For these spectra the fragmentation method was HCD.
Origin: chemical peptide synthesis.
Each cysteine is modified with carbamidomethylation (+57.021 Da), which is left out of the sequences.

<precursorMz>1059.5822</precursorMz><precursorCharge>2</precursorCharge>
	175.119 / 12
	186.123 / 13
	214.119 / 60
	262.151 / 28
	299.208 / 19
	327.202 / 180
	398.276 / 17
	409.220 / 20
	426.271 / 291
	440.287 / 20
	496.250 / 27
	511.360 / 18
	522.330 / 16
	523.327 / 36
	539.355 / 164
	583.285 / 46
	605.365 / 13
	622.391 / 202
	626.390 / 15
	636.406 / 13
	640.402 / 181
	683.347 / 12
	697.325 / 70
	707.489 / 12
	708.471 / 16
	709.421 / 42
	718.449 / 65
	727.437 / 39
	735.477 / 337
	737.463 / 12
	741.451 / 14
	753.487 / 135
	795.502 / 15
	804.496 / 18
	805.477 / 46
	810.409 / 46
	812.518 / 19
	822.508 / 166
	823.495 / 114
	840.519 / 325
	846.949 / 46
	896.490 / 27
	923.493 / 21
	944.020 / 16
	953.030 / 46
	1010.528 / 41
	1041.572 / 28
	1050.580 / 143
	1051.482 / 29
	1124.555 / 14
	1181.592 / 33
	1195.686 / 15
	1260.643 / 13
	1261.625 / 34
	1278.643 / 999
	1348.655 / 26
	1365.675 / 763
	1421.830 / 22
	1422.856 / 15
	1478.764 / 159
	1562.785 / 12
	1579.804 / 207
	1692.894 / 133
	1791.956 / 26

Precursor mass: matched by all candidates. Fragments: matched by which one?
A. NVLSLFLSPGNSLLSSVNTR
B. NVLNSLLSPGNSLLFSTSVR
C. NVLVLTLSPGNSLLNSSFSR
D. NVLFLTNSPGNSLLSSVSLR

C. Per candidate, the matched b and y ions number 6 for A, 6 for B, 28 for C and 6 for D.

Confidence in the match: 0.99
Peak identities: 175.119 -> y1; 186.123 -> a2; 214.119 -> b2; 262.151 -> y2; 299.208 -> a3; 327.202 -> b3; 398.276 -> a4; 409.220 -> y3; 426.271 -> b4; 496.250 -> y4; 511.360 -> a5; 522.330 -> b5-NH3; 539.355 -> b5; 583.285 -> y5; 622.391 -> b6-H2O; 640.402 -> b6; 683.347 -> y13++; 697.325 -> y6; 735.477 -> b7-H2O; 753.487 -> b7; 810.409 -> y7; 812.518 -> a8; 822.508 -> b8-H2O; 823.495 -> b8-NH3; 840.519 -> b8; 846.949 -> y16++; 896.490 -> y17++; 923.493 -> y8; 944.020 -> y18-H2O++; 953.030 -> y18++; 1010.528 -> y9; 1050.580 -> prec-H2O++; 1181.592 -> y11; 1260.643 -> y12-H2O; 1261.625 -> y12-NH3; 1278.643 -> y12; 1348.655 -> y13-NH3; 1365.675 -> y13; 1421.830 -> b14; 1478.764 -> y14; 1562.785 -> y15-NH3; 1579.804 -> y15; 1692.894 -> y16; 1791.956 -> y17